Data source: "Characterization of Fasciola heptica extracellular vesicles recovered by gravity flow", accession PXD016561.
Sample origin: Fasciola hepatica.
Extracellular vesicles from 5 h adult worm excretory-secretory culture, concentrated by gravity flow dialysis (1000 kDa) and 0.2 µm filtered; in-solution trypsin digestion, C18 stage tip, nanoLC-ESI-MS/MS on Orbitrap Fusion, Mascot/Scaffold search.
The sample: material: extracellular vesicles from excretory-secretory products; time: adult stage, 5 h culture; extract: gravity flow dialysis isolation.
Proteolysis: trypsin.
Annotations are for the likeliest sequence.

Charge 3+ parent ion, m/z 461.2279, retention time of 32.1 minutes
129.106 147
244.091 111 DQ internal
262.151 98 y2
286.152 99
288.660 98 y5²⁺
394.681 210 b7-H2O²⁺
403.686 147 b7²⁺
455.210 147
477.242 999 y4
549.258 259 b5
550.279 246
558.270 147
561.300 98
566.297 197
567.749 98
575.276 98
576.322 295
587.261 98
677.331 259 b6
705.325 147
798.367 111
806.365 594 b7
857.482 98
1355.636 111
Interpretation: KASFDQEVNTSR
Probability: 0.90
Mods: none
Chemical formula: C57H92N18O22
Intensity explained: 56%
Protein match: Flotillin (D915_008167, A0A4E0R0N1)
Residues: 222-233
Order not fixed by the main ion series: K1-D5, N9-T10, S11-R12